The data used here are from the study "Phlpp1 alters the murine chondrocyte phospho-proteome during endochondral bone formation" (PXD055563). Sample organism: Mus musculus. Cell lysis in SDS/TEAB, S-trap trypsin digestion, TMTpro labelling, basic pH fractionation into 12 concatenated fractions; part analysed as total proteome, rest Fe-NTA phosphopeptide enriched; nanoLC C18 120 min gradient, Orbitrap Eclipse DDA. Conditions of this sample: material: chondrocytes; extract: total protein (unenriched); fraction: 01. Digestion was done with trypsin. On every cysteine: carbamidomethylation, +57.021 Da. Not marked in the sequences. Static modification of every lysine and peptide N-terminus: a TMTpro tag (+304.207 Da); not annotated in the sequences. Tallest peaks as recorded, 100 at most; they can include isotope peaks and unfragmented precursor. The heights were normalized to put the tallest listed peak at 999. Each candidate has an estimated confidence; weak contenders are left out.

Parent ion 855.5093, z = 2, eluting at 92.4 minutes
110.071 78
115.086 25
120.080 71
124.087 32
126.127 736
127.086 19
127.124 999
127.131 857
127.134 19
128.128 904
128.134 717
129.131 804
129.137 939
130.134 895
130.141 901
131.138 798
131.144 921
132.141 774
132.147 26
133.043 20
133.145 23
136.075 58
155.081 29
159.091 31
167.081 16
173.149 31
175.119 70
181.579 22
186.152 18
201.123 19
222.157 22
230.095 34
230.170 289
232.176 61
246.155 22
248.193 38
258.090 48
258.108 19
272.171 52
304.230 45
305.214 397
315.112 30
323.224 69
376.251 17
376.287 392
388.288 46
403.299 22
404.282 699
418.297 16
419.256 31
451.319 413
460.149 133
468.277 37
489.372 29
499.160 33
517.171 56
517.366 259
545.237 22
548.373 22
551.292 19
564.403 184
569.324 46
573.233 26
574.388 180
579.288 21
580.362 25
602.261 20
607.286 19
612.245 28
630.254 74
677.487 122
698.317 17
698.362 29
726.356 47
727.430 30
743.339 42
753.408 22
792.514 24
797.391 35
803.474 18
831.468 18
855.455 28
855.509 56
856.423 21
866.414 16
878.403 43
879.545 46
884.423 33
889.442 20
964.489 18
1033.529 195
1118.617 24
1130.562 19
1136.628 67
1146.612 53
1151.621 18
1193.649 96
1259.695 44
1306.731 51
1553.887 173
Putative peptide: VLGPCSDILK [almost certain]
Modifications: only the fixed ones; Elemental formula: C64[13C]14H134N14[15N]4O21S; Calculated monoisotopic mass: 1709.0043 Da; Explained intensity: 86%; Source protein: cAMP-dependent protein kinase type I-alpha regulatory subunit (Prkar1a, Q9DBC7)
Marked peaks: y1 = 451.319; y2 = 564.403; y3 = 677.487; y4 = 792.514; y5 = 879.545; y7 = 1136.628; y8 = 1193.649; y9 = 1306.731; b1 = 404.282; b2 = 517.366; b3 = 574.388; b5 = 831.468; b7 = 1033.529; b8 = 1146.612; b9 = 1259.695; y7-H2O = 1118.617; a1 = 376.287; a2 = 489.372; a5 = 803.474; precursor 2+ = 855.509; internal GP-CO = 127.086; internal GP = 155.081; internal PC-CO = 230.095; internal PC = 258.090; internal GPC = 315.112; internal PCSD = 460.149; internal PCSDI = 573.233; imm C(cam) = 133.043; intact tag = 305.214; reporter = 126.127; reporter = 127.124; reporter = 127.131; reporter = 127.134; reporter = 128.128; reporter = 128.134; reporter = 129.131; reporter = 129.137; reporter = 130.134; reporter = 130.141; reporter = 131.138; reporter = 131.144; reporter = 132.141; reporter = 132.147; reporter = 133.145